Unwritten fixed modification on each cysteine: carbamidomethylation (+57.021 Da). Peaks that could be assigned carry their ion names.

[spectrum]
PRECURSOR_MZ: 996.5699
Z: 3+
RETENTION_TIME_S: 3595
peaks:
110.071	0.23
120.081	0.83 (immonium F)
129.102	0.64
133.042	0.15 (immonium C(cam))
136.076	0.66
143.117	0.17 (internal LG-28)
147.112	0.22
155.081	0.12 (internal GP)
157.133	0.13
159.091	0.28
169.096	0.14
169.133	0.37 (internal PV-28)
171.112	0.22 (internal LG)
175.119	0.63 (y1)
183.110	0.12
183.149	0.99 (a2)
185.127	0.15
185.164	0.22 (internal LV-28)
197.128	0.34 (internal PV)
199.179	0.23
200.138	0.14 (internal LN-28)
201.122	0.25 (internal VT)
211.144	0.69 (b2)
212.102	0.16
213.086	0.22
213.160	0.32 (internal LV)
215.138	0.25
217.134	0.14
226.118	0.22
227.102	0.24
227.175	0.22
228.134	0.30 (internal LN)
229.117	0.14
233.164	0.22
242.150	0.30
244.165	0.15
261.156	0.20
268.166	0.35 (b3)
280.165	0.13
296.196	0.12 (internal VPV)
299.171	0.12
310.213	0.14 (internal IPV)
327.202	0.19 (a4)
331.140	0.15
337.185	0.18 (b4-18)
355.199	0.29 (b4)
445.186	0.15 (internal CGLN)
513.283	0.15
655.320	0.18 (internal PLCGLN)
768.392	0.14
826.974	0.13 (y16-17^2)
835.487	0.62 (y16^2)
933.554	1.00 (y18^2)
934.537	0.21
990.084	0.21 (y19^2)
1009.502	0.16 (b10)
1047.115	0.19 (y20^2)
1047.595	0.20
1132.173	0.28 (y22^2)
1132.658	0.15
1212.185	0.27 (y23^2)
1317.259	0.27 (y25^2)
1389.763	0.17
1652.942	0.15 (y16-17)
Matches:
* PLGSPLCGLNIPVPVASSGPFLGLRLVTR, fairly confident, 90%
Modified residues: only the fixed ones
Elemental formula: C136H227N37O36S
Intensity explained: 61%
Cleavages seen: 10 of 28

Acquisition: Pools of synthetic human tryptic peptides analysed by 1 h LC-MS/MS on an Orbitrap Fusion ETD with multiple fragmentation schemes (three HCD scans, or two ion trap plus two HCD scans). Sample conditions: run type: standard. Fragmentation technique: HCD. Origin: chemical peptide synthesis.